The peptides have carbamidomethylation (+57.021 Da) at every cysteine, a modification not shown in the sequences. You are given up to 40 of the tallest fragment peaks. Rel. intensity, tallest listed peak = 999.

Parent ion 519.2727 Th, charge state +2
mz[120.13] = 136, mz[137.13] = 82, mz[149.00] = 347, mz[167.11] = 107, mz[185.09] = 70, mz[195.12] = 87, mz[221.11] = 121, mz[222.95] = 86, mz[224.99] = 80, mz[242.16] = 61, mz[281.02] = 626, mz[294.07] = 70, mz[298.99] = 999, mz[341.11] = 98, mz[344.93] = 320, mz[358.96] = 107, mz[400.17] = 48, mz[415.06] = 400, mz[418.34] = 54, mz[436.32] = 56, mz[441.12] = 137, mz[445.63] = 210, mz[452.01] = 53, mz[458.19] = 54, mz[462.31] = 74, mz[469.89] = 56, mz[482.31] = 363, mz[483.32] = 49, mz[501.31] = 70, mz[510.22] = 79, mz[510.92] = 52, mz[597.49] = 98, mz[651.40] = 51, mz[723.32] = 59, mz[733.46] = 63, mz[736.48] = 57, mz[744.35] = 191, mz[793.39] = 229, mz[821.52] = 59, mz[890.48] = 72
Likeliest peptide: VGHFDPVTR(+10.01) [confident]
Modifications: a heavy SILAC label on R9
Calculated monoisotopic mass: 1036.5329 Da
From protein: E3 ubiquitin-protein ligase CHIP (STUB1, Q9UNE7)
Species: Homo sapiens
Precursor neutral mass: 1036.531 Da
Order taken from the database: G2-H3, P6-T8
Ion assignments:
mz[120.13] = 136 <immonium F>, mz[137.13] = 82 <?>, mz[149.00] = 347 <?>, mz[167.11] = 107 <y1-H2O>, mz[185.09] = 70 <y1>, mz[195.12] = 87 <?>, mz[221.11] = 121 <b4++>, mz[222.95] = 86 <?>, mz[224.99] = 80 <?>, mz[242.16] = 61 <?>, mz[281.02] = 626 <?>, mz[294.07] = 70 <b3>, mz[298.99] = 999 <y5++>, mz[341.11] = 98 <?>, mz[344.93] = 320 <?>, mz[358.96] = 107 <?>, mz[400.17] = 48 <?>, mz[415.06] = 400 <?>, mz[418.34] = 54 <?>, mz[436.32] = 56 <?>, mz[441.12] = 137 <b4>, mz[445.63] = 210 <?>, mz[452.01] = 53 <?>, mz[458.19] = 54 <?>, mz[462.31] = 74 <?>, mz[469.89] = 56 <y8++>, mz[482.31] = 363 <y4>, mz[483.32] = 49 <y4 M+1>, mz[501.31] = 70 <?>, mz[510.22] = 79 <precursor-H2O++>, mz[510.92] = 52 <?>, mz[597.49] = 98 <?>, mz[651.40] = 51 <?>, mz[723.32] = 59 <?>, mz[733.46] = 63 <?>, mz[736.48] = 57 <?>, mz[744.35] = 191 <y6>, mz[793.39] = 229 <?>, mz[821.52] = 59 <?>, mz[890.48] = 72 <?>

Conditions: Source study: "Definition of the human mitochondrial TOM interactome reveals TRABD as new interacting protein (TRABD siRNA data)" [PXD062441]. The sample was sourced from Homo sapiens. Recorded for this sample: strain: HEK293 Flp-In T-REx; material: whole cell lysate; medium: SILAC DMEM high glucose with 10% dialyzed FBS; time: 72 h after siRNA transfection; silac mix: TRABD siRNA versus non-targeting siRNA. Enzyme used for proteolysis: trypsin. Measured on Orbitrap Ascend (HCD). The fragment scans are low resolution (about ±0.5 m/z).